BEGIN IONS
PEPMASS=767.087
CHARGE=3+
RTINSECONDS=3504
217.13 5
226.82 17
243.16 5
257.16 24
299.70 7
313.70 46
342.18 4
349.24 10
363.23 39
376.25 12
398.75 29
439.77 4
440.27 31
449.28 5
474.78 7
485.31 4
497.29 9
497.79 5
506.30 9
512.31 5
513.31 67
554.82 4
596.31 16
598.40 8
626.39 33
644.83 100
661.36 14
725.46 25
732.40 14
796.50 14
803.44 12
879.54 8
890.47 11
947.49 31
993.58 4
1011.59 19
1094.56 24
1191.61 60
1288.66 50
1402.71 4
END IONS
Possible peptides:
#1 [TMTpro]-AHIVATNPPFGSAAGTNITR	firm
PTMs: a TMTpro tag on the N-terminus
Molecular formula: C95[13C]7H164N28[15N]2O30
Calculated mass: 2298.2405 Da
Intensity explained: 93%
Backbone bonds with an ion: 14 of 19
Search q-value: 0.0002
Measured neutral mass: 2298.239 Da
Residues whose order the peaks leave open: G15-R20
Explained peaks: {"y13^2": 644.83, "b2": 513.31, "y12": 1191.61, "y13": 1288.66, "b3^2": 313.70, "b4^2": 363.23, "b3": 626.39, "b6-H2O^2": 440.27, "y10": 947.49, "b5^2": 398.75, "b4": 725.46, "b2^2": 257.16, "y11": 1094.56, "b7": 1011.59, "y12^2": 596.31, "y7": 732.40, "b5": 796.50, "y6": 661.36, "b1": 376.25, "y8": 803.44, "y9": 890.47, "b7-H2O^2": 497.29, "b7^2": 506.30, "b6-H2O": 879.54, "a3": 598.40, "b7-NH3^2": 497.79, "b6^2": 449.28, "y14": 1402.71, "internal-PPF": 342.18, "a2": 485.31, "b8^2": 554.82, "b7-H2O": 993.58}

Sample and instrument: Proteolysis: trypsin. Recorded on Orbitrap Fusion Lumos.